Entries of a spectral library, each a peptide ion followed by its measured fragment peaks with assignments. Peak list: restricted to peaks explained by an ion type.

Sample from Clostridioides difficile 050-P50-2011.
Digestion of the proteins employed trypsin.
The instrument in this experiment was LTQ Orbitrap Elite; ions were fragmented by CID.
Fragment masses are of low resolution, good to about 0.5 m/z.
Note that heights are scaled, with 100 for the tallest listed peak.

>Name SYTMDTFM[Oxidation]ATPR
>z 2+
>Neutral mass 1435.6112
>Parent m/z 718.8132
No.,MZ,I,Annotation
1,272.13,44.9,y(2)
2,334.13,10.2,b(3)-H2O
3,352.16,14.5,b(3)
4,373.22,26.3,y(3)
5,444.25,23.6,y(4)
6,543.36,16.5,y(9)(2+)
7,591.40,15.8,y(5)
8,593.69,33.7,y(10)(2+)
9,699.29,10.5,b(6)
10,709.89,100.0,precursor-H2O(2+)
11,738.34,24.5,y(6)
12,739.35,11.7,y(6) iso1
13,839.51,22.3,y(7)
14,954.56,55.6,y(8)
15,955.54,23.8,y(8) iso1
16,975.49,11.9,b(8)-H2O
17,993.48,9.9,b(8)
18,1046.42,12.1,b(9)-H2O
19,1064.47,19.2,b(9)
20,1085.64,21.0,y(9)
21,1086.61,13.7,y(9) iso1
22,1147.44,32.6,b(10)-H2O
23,1148.43,15.0,b(10)-H2O iso1
24,1165.54,39.1,b(10)
25,1186.54,11.5,y(10)
Probability: 99%

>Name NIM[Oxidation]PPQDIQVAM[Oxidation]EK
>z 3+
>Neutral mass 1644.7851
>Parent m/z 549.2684
No.,MZ,I,Annotation
1,361.37,21.7,y(6)(2+)
2,375.26,25.6,b(3)
3,406.86,29.7,b(7)(2+)
4,417.72,14.0,y(7)(2+)
5,423.19,17.6,y(3)
6,463.14,66.7,b(8)(2+)
7,476.21,13.5,y(4)-H2O
8,494.18,67.7,y(4)
9,527.12,32.9,b(9)(2+)
10,576.94,15.4,b(10)(2+)
11,593.33,56.6,y(5)
12,612.34,16.3,b(11)(2+)
13,636.73,36.5,y(11)(2+)
14,709.76,63.8,y(12)(2+)
15,721.40,100.0,y(6)
16,722.39,28.6,y(6) iso1
17,766.62,14.2,y(13)(2+)
18,812.42,58.6,b(7)
19,813.37,15.9,b(7) iso1
20,925.52,15.5,b(8)
Probability: 99%

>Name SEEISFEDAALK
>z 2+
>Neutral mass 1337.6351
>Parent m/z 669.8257
No.,MZ,I,Annotation
1,346.08,25.3,b(3)
2,459.26,15.6,b(4)
3,546.26,22.3,b(5)
4,562.04,17.9,y(10)(2+)
5,626.42,20.0,y(11)(2+)
6,646.58,34.4,y(6)
7,660.59,100.0,precursor-H2O(2+)
8,793.42,31.1,y(7)
9,880.41,70.7,y(8)
10,881.56,26.5,y(8) iso1
11,1122.62,16.3,y(10)
Probability: 99%

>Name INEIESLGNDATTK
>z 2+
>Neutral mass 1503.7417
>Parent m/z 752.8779
No.,MZ,I,Annotation
1,357.17,21.5,b(3)
2,470.25,7.7,b(4)
3,535.25,6.6,y(5)
4,599.30,8.7,b(5)
5,649.36,15.0,y(6)
6,650.44,6.8,y(6) iso1
7,668.29,11.9,b(6)-H2O
8,686.23,9.4,b(6)
9,696.61,8.6,y(13)(2+)
10,706.31,100.0,y(7)
11,707.33,27.6,y(7) iso1
12,744.07,14.7,precursor-H2O(2+)
13,781.42,11.6,b(7)-H2O
14,799.46,18.1,b(7)
15,800.49,6.3,b(7) iso1
16,819.44,15.6,y(8)
17,820.46,7.2,y(8) iso1
18,906.48,47.2,y(9)
19,907.56,16.5,y(9) iso1
20,1035.51,49.8,y(10)
21,1036.56,21.7,y(10) iso1
22,1148.65,12.5,y(11)
23,1149.53,10.9,y(11) iso1
24,1277.72,10.8,y(12)
25,1278.60,8.8,y(12) iso1
Probability: 99%